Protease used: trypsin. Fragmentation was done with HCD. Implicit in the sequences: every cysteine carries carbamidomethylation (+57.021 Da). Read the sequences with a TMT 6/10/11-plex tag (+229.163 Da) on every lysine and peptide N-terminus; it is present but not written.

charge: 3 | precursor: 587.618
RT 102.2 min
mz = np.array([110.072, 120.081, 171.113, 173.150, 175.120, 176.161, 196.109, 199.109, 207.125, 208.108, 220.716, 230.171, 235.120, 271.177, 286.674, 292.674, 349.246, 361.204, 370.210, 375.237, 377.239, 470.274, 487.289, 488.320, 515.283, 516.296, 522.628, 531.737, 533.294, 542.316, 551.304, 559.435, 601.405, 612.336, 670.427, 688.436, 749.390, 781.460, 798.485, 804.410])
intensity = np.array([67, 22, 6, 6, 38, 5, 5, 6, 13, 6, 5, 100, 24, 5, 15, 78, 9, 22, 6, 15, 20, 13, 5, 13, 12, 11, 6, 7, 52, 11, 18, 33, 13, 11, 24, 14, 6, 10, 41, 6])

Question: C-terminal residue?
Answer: It is arginine (R).

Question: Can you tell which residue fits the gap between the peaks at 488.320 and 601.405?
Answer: Gap 113.085: leucine or isoleucine (L/I), residue mass 113.084.

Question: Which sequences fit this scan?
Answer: FSS(+79.97)PHQS(+79.97)LLSIR, probability 0.85 or FS(+79.97)SPHQS(+79.97)LLSIR, probability 0.15

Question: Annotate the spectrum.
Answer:
110.072,H immonium
120.081,F immonium
175.120,y_1+
207.125,internal-PH-CO
230.171,cleaved tag
235.120,internal-PH
271.177,y_2-NH3+
349.246,a_1+
375.237,y_3+
377.239,b_1+
488.320,y_4+
531.737,b_7-H3PO4++
533.294,b_3-H3PO4+
601.405,y_5+
670.427,y_6-H3PO4+
798.485,y_7-H3PO4+